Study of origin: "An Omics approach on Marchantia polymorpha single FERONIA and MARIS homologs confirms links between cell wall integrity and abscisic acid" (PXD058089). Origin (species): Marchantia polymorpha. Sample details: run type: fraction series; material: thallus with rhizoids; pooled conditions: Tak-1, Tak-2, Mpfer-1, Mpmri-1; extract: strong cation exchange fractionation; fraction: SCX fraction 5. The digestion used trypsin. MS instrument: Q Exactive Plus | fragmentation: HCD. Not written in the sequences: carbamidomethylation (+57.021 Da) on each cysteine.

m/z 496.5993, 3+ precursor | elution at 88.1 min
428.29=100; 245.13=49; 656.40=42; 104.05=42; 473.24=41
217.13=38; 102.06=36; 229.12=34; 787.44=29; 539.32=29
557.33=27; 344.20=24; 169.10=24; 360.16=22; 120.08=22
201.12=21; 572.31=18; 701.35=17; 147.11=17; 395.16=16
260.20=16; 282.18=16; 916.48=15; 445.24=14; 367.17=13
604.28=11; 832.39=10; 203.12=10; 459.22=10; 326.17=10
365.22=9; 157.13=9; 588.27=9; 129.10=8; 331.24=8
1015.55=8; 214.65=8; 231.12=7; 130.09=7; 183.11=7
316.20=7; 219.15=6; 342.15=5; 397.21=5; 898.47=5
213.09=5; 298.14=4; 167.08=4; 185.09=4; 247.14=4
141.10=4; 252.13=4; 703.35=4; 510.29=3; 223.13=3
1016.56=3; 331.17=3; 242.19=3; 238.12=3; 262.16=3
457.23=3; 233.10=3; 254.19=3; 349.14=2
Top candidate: IDPFVEMVEPAIK (0.99)
Mods: none
Theoretical neutral mass: 1486.7742 Da
Intensity explained: 88%
Bond coverage: 11 of 12
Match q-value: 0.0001
Source protein: NAD-dependent epimerase/dehydratase domain-containing protein (AXG93_815s1630, A0A176W0A0)
Organism: Marchantia polymorpha
Order not fixed by the main ion series: I1-D2
Fragment ions: y4 (428.29), PF internal (245.13), y6 (656.40), imm M (104.05), b4 (473.24), PF-CO internal (217.13), imm E (102.06), b2 (229.12), y7 (787.44), y5-H2O (539.32), y5 (557.33), PFV internal (344.20), PA internal (169.10), DPF internal (360.16), imm F (120.08), a2 (201.12), b5 (572.31), b6 (701.35), y1 (147.11), y2 (260.20), PAI internal (282.18), y8 (916.48), a4 (445.24), PFVEM internal (604.28), b7 (832.39), MV-CO internal (203.12), DPFV internal (459.22), b3 (326.17), y1-H2O (129.10), y3 (331.24), y9 (1015.55), y4 2+ (214.65), MV internal (231.12), y1-NH3 (130.09), FV-CO internal (219.15), VEPA internal (397.21), y8-H2O (898.47), DP internal (213.09), EPA internal (298.14), DP-CO internal (185.09), FV internal (247.14), PA-CO internal (141.10), PFVEMV internal (703.35), y2-H2O (242.19)